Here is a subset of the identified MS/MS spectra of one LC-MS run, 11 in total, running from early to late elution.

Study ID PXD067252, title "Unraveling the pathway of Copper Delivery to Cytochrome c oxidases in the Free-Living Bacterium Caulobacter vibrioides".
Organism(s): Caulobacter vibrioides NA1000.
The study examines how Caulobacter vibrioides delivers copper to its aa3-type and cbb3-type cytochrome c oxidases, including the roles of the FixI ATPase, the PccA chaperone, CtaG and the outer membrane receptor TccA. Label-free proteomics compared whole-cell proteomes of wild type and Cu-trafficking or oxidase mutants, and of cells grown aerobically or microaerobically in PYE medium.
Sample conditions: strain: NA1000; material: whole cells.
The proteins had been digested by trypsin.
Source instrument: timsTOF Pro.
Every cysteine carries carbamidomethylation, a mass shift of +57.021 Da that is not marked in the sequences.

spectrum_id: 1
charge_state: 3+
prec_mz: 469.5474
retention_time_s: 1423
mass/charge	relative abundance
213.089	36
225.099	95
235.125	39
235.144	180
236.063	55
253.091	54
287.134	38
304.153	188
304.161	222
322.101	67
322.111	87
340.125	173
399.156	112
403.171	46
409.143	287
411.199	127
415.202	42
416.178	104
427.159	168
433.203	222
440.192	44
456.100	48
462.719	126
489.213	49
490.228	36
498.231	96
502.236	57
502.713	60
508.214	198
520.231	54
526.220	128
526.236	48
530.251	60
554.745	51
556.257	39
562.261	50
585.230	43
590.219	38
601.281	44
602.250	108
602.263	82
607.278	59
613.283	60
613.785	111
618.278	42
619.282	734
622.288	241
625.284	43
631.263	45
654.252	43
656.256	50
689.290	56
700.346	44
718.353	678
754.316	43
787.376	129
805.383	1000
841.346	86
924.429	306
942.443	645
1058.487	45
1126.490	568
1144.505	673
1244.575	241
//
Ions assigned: 304.161 y2, 433.203 y3, 619.282 y4, 718.353 y5, 805.383 y6, 942.443 y7, 1144.505 y9, 622.288 y10^2, 689.290 b6, 287.134 y2-NH3, 416.178 y3-NH3, 700.346 y5-H2O, 787.376 y6-H2O, 924.429 y7-H2O, 462.719 y7-H2O^2, 520.231 y8-H2O^2, 1126.490 y9-H2O, 613.283 y10-H2O^2, 235.144 a2, 225.099 internal-HS, 253.091 internal-DH, 340.125 internal-SDH, 427.159 internal-SDHS
Proposed sequence: YVSDHSVWEER
Confidence: very strong

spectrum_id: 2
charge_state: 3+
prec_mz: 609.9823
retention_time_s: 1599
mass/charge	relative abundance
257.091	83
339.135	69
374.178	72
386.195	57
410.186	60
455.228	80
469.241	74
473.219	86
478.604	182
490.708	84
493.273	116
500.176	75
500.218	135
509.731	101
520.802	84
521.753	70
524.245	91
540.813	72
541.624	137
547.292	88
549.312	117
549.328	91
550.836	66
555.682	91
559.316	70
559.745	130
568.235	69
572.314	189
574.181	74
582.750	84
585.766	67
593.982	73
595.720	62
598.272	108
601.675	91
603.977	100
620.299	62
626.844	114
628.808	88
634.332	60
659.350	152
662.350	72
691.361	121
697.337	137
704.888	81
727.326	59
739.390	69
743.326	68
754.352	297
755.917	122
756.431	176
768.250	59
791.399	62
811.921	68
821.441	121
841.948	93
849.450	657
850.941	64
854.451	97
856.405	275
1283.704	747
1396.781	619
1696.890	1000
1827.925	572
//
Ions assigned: 572.314 y5, 659.350 y6, 520.802 y9^2, 549.312 y10^2, 1283.704 y11, 1396.781 y12, 755.917 y13^2, 547.292 y14^3, 1696.890 y15, 628.808 b11^2, 811.921 y14-NH3^2, 620.299 b11-NH3^2, 603.977 p-H2O^3, 1827.925 p
Proposed sequence: MGENLWGRPKSPVNSR
Confidence: very strong

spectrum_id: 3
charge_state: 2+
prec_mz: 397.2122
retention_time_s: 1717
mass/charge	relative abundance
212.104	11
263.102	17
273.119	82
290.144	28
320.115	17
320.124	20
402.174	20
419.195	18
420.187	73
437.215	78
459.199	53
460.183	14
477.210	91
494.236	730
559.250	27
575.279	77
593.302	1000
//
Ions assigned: 290.144 y2, 437.215 y3, 494.236 y4, 593.302 y5, 273.119 y2-NH3, 420.187 y3-NH3, 477.210 y4-NH3, 263.102 internal-FD, 320.124 internal-GFD, 419.195 internal-VGFD
Proposed sequence: SLVGFDR
Confidence: very strong

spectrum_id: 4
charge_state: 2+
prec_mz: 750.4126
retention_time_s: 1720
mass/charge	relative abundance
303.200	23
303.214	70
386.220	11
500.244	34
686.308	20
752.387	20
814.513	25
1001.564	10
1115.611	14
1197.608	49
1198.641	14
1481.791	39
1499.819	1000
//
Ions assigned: 303.214 y2, 814.513 y7, 1115.611 y10, 500.244 b4, 686.308 b6, 1197.608 b11, 1499.819 p
Proposed sequence: RLDDADLAIVDKR
Confidence: strong

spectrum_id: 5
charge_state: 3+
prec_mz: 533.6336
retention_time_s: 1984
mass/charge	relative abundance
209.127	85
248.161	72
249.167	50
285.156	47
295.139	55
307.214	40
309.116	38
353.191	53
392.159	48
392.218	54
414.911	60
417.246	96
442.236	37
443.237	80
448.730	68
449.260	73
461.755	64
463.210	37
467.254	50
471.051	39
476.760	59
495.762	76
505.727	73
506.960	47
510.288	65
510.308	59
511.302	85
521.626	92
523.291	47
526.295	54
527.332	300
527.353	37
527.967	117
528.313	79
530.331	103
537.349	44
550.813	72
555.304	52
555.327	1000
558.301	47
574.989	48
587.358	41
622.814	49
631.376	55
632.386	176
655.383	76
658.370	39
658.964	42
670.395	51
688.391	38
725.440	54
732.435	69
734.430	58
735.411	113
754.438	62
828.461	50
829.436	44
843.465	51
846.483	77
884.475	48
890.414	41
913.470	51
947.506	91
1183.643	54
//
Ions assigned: 417.246 y3, 209.127 y3^2, 530.331 y4, 631.376 y5, 732.435 y6, 846.483 y7, 947.506 y8, 442.236 b4, 555.327 b5, 828.461 y7-H2O, 829.436 y7-NH3, 735.411 b7-H2O, 527.332 a5, 527.967 p-NH3^3
Proposed sequence: RVEGLPTNTTLLER
Confidence: very strong

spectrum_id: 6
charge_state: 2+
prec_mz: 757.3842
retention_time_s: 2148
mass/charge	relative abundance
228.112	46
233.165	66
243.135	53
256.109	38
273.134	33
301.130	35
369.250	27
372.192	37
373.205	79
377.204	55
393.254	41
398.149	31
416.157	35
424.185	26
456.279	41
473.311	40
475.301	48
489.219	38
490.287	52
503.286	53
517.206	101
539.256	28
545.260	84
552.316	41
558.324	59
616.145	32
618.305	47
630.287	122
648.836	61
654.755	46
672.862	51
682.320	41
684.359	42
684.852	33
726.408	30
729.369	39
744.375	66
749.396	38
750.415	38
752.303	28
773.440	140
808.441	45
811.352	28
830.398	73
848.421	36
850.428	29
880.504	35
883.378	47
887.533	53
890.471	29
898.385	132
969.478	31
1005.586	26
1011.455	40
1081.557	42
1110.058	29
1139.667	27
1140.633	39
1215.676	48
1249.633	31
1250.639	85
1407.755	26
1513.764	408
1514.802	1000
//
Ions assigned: 373.205 y3, 545.260 y5, 682.320 y6, 811.352 y7, 898.385 y8, 1011.455 y9, 503.286 b4, 618.305 y11-H2O^2, 372.192 b3-H2O, 233.165 a2
Proposed sequence: FLELLSEHGDPEK
Confidence: strong

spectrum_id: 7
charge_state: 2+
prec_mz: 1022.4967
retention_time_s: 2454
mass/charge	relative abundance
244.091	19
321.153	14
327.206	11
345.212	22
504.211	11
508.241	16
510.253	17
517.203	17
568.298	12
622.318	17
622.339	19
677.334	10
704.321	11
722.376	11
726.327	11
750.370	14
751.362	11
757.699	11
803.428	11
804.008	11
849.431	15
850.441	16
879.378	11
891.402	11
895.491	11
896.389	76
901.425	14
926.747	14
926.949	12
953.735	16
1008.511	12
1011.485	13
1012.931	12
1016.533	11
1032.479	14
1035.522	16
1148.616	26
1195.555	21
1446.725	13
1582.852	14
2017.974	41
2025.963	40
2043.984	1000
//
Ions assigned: 896.389 y7, 1195.555 y9, 508.241 b4, 750.370 b6, 849.431 b7, 1035.522 b8, 1148.616 b9, 321.153 y2-NH3, 879.378 y7-NH3, 722.376 b12-NH3^2, 2043.984 p, 850.441 b7+i
Proposed sequence: KTYDLEVWLPSQDMYR
Confidence: strong

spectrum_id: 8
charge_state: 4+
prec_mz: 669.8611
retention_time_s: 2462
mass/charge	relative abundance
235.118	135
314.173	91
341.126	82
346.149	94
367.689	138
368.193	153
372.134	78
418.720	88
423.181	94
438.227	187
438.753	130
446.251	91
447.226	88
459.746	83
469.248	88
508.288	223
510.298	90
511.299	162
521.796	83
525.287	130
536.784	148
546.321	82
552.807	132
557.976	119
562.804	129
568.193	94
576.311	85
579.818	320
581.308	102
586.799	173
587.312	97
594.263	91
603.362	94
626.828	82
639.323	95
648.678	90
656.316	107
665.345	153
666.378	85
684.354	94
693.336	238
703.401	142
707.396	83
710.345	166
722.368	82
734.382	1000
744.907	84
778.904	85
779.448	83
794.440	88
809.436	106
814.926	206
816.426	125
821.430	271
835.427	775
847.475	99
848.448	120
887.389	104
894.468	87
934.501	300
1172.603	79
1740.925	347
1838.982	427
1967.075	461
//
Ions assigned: 508.288 y4, 734.382 y6, 367.689 y6^2, 835.427 y7, 934.501 y8, 1172.603 y10, 586.799 y10^2, 722.368 y13^2, 778.904 y14^2, 1740.925 y16, 235.118 b2, 525.287 b9^2, 469.248 b13^3, 346.149 b3-H2O, 594.263 b5-H2O, 693.336 b6-H2O, 821.430 b7-H2O, 459.746 b8-H2O^2, 794.440 b15-H2O^2, 665.345 p-H2O^4
Proposed sequence: HPEFTVKPIALDGVTHVTPEGYLR
Confidence: strong

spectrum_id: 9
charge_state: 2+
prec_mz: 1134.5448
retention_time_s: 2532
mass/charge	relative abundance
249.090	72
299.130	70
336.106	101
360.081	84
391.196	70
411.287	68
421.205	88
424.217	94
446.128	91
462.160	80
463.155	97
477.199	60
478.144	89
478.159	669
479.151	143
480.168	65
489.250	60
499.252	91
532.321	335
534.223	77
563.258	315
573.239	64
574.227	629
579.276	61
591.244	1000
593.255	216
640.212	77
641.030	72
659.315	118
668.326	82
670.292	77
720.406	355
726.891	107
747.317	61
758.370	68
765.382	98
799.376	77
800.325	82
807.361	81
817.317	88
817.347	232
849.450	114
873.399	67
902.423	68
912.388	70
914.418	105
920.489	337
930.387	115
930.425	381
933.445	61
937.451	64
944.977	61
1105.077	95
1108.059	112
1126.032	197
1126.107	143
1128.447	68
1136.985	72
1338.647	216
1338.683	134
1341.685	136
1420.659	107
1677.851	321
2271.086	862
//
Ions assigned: 532.321 y4, 720.406 y6, 849.450 y7, 920.489 y8, 1338.683 y12, 1677.851 y15, 249.090 b2, 478.159 b4, 591.244 b5, 817.347 b7, 930.425 b8, 944.977 y17-NH3^2, 573.239 b5-H2O, 574.227 b5-NH3, 670.292 b6-H2O, 800.325 b7-NH3, 1126.032 p-NH3^2
Proposed sequence: TM(ox)NDLPELPSAYAESTPFIR
Confidence: strong

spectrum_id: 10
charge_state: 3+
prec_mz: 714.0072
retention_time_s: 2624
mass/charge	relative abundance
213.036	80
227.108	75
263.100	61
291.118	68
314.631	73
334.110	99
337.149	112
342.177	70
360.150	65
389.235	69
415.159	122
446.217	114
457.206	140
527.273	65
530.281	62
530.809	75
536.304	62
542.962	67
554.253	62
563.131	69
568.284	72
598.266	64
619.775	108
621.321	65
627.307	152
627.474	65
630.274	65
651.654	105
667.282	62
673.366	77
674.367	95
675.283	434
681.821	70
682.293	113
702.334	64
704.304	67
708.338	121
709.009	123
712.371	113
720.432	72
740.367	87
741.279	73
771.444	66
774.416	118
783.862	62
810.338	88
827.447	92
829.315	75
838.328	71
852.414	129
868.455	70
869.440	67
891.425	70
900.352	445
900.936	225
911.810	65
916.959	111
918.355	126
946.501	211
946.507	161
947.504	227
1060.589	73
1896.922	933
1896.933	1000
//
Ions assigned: 389.235 y3, 536.304 y4, 673.366 y5, 774.416 y6, 946.501 y8, 1896.922 y16, 918.355 b8, 827.447 y7-H2O, 891.425 y15-H2O^2, 682.293 b6-H2O, 829.315 b7-H2O, 900.352 b8-H2O, 708.338 p-NH3^3, 457.206 internal-DPPF, 675.283 internal-PPFDM(ox)A, 947.504 y8+i
Proposed sequence: QDPPFDM(ox)AYITATHFLEK
Confidence: strong

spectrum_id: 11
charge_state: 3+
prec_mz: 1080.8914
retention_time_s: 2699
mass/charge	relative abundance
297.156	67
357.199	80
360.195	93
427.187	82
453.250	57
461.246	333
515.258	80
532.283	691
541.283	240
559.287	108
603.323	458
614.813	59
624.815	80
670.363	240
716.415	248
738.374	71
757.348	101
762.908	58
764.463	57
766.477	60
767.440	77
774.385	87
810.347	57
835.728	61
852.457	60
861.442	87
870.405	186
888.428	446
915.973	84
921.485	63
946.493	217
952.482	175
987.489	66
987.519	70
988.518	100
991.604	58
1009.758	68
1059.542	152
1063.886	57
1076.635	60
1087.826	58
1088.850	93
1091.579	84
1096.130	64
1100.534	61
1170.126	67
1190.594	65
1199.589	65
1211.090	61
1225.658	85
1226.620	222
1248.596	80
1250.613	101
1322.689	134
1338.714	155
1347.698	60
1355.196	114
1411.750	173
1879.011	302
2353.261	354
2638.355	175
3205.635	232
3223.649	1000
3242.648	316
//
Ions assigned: 360.195 y3, 461.246 y4, 532.283 y5, 603.323 y6, 716.415 y7, 946.493 y9, 1248.596 y12, 624.815 y12^2, 738.374 y14^2, 915.973 y17^2, 2353.261 y23, 559.287 b5, 774.385 b7, 888.428 b8, 1226.620 b12, 1879.011 b18, 2638.355 b25, 515.258 y5-NH3, 1091.579 y21-NH3^2, 1225.658 y24-NH3^2, 541.283 b5-H2O, 757.348 b7-NH3, 870.405 b8-H2O, 1322.689 b13-NH3
Proposed sequence: MLNSINTNPGALLALQNLNSTNTELAATQGR
Confidence: strong